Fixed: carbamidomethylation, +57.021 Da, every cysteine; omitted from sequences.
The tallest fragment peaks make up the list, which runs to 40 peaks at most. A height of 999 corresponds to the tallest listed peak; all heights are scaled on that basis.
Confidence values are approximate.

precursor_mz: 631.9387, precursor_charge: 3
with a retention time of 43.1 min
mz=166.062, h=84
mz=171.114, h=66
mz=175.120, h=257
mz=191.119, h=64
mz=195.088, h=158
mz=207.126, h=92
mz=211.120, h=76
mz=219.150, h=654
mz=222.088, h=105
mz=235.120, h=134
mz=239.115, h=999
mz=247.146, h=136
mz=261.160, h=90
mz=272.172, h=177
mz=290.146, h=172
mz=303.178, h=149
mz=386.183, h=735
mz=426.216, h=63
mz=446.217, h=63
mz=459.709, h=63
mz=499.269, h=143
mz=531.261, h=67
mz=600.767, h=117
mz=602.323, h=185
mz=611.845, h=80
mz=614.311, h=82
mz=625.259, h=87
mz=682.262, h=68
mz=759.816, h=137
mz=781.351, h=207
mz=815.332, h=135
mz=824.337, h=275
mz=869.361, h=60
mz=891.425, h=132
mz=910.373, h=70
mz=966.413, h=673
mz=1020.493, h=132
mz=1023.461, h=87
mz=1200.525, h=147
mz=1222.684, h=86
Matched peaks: y1 = 175.12 | y3 = 303.18 | y8 = 869.36 | y9 = 966.41 | y11 = 1200.53 | y11^2 = 600.77 | y14^2 = 759.82 | y15^2 = 824.34 | b2 = 247.15 | y15-18^2 = 815.33 | a2 = 219.15
Leading candidate: FVEGTCPHPGCGYEGAR 90%
Mods: only the fixed ones
Chemical formula: C80H116N24O26S2
Error: +0.5 ppm
Intensity explained: 38%
Backbone bonds with an ion: 7 of 16
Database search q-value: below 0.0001
Neutral mass: 1892.794 Da

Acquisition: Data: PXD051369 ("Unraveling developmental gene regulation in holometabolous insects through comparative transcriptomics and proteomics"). The origin of the sample is Bombyx mori. Sample conditions: material: whole animal; time: pupa, day 3 post-pupation; stage: pupa. Proteins were proteolysed with trypsin. Spectra from Orbitrap Exploris 480, fragmentation method HCD.